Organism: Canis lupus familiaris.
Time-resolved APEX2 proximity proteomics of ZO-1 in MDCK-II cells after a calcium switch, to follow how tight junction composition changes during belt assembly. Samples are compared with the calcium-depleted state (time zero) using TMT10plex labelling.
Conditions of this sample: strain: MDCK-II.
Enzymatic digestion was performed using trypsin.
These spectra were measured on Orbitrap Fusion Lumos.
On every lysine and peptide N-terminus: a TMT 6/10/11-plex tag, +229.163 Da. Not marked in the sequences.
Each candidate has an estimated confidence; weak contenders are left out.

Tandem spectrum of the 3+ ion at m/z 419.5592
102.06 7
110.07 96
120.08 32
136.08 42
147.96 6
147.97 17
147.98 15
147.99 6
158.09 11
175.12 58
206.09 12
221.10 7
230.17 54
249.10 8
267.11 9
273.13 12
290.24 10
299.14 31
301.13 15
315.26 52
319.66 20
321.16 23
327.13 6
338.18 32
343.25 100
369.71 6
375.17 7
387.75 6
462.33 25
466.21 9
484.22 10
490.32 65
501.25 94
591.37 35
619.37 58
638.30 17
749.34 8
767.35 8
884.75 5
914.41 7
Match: LFEHYYR
Conf.: confident
Chemical formula: C58[13C]4H86N13[15N]O14; Precursor mass error: +0.4 ppm; Bond coverage: 6 of 6; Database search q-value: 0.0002; Neutral mass: 1255.656 Da
Assigned peaks:
* 102.06 = E immonium
* 110.07 = H immonium
* 120.08 = F immonium
* 136.08 = Y immonium
* 158.09 = y1-17
* 175.12 = y1
* 230.17 = cleaved tag
* 249.10 = int. EH-18
* 267.11 = int. EH
* 273.13 = int. HY-28
* 299.14 = int. YY-28
* 301.13 = int. HY
* 315.26 = a1
* 319.66 = y4^2
* 321.16 = y2-17
* 327.13 = int. YY
* 338.18 = y2
* 343.25 = b1
* 369.71 = b4-18^2
* 375.17 = y5-18^2
* 462.33 = a2
* 484.22 = y3-17
* 490.32 = b2
* 501.25 = y3
* 591.37 = a3
* 619.37 = b3
* 638.30 = y4
* 749.34 = y5-18
* 767.35 = y5
* 914.41 = y6